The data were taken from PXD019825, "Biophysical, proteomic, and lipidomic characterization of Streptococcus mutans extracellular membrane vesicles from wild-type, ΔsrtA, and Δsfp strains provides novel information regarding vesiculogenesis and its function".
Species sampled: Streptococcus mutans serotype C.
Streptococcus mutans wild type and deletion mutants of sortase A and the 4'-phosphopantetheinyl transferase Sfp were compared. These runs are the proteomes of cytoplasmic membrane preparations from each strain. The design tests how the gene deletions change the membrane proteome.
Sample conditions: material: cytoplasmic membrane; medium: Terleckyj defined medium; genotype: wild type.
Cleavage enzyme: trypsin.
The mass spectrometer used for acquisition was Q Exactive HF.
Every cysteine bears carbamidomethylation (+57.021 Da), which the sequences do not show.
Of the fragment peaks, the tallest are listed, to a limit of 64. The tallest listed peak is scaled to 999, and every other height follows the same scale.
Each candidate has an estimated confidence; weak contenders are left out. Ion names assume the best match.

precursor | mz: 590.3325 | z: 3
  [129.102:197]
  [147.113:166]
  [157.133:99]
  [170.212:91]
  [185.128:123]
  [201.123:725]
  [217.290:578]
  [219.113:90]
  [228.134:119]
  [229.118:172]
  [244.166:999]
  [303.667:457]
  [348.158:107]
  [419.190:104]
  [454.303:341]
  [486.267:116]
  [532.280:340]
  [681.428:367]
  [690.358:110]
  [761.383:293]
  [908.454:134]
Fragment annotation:
y1-H2O: 129.102
y1: 147.113
a2: 157.133
b2: 185.128
int(IS): 201.123
int(AF): 219.113
int(LN): 228.134
y2: 244.166
int(FAE): 348.158
int(AFAE): 419.190
y4: 454.303
b5: 532.280
y6: 681.428
Leading candidate: IAFAEISDQLNLPIPK
Certainty: 0.90
Modified residues: none
Elemental formula: C82H133N19O24
Mass error: -0.8 ppm
Matched intensity: 66%
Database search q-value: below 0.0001
Protein match: ATP-grasp domain-containing protein (IGS65_007910, A0AAX1K1I8)
Protein positions: 115-130
Protein's organism: Streptococcus mutans
Residues the ladder does not order: I1-A2, F3-E5, I6-L10, N11-L12, P13-I14